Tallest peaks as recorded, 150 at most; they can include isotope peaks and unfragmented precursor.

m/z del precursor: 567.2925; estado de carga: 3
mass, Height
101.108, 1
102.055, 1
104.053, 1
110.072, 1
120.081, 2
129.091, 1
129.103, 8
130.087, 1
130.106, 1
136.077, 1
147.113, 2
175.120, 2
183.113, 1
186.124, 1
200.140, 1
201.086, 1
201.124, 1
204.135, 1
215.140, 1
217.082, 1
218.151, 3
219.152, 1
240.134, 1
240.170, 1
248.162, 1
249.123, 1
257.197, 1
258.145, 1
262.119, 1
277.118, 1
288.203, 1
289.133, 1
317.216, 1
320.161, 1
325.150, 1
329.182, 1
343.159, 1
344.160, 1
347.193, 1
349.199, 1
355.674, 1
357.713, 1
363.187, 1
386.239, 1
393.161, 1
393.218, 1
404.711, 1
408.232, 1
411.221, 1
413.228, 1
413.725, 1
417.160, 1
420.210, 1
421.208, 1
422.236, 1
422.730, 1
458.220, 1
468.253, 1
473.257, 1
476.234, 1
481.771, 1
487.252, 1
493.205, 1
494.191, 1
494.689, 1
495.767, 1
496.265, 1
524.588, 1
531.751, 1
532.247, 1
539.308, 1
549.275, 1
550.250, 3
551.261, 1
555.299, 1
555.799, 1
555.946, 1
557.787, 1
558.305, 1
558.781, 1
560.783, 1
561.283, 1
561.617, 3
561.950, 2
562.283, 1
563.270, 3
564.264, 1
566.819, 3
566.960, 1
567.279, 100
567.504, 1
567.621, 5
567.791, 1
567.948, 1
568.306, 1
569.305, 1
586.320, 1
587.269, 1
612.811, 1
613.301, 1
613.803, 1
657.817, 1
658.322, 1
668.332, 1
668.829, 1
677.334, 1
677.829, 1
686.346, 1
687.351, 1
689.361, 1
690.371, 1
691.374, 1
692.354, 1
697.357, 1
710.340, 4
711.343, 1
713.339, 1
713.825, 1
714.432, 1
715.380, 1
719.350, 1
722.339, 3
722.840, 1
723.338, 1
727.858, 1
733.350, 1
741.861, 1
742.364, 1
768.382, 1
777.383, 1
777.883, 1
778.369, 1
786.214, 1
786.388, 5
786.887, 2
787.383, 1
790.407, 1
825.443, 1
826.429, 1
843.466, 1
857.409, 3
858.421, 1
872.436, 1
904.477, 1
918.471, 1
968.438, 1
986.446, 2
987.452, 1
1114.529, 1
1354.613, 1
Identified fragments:
147.113 → y1
218.151 → y2
347.193 → y3
476.234 → y4
563.270 → y5
710.340 → y6
355.674 → y6 2+
857.409 → y7
986.446 → y8
657.817 → y11 2+
722.339 → y12 2+
786.388 → y13 2+
257.197 → b2
129.103 → b2 2+
386.239 → b3
586.320 → b5
357.713 → b6 2+
843.466 → b7
422.236 → b7 2+
495.767 → b8 2+
569.305 → b9 2+
612.811 → b10 2+
677.334 → b11 2+
741.861 → b12 2+
777.383 → b13 2+
130.087 → y1-NH3
200.140 → y2-H2O
201.124 → y2-NH3
329.182 → y3-H2O
458.220 → y4-H2O
968.438 → y8-H2O
613.301 → y10-H2O 2+
713.339 → y12-H2O 2+
713.825 → y12-NH3 2+
240.170 → b2-NH3
349.199 → b6-NH3 2+
825.443 → b7-H2O
826.429 → b7-NH3
413.228 → b7-H2O 2+
413.725 → b7-NH3 2+
487.252 → b8-NH3 2+
560.783 → b9-NH3 2+
668.332 → b11-H2O 2+
733.350 → b12-NH3 2+
768.382 → b13-H2O 2+
101.108 → a1
561.283 → prec-H2O 3+
561.617 → prec-NH3 3+
201.086 → int. EA
217.082 → int. SE
240.134 → int. KE-H2O
249.123 → int. EF-CO
258.145 → int. KE
277.118 → int. EF
417.160 → int. SEEA
102.055 → imm E
120.081 → imm F
219.152 → y2 M+1
496.265 → b8 2+ M+1
561.950 → prec-NH3 3+ M+1
562.283 → prec-NH3 3+ M+2
613.803 → y10-H2O 2+ M+1
658.322 → y11 2+ M+1
668.829 → b11-H2O 2+ M+1
711.343 → y6 M+1
722.840 → y12 2+ M+1
723.338 → y12 2+ M+2
742.364 → b12 2+ M+1
777.883 → b13 2+ M+1
786.887 → y13 2+ M+1
787.383 → y13 2+ M+2
987.452 → y8 M+1
ID: KKEAEKEFFSEEAK, probability 0.99
Modified residues: none
Molecular formula: C76H118N18O26
Mass error: +5.4 ppm
Intensity explained: 33%
Protein: Sec-independent protein translocase protein TatB homolog (tatB, Q72D87)
Protein positions: 63-76
Organism: Nitratidesulfovibrio vulgaris

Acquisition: The study's record names Nitratidesulfovibrio vulgaris str. Hildenborough and Methanococcus maripaludis S2. Recorded for this sample: material: whole cells; medium: CCMA medium, anaerobic, 37 °C; time: stationary phase. The proteins underwent trypsin digestion. The instrument was Orbitrap Exploris 480, and the fragmentation method was HCD.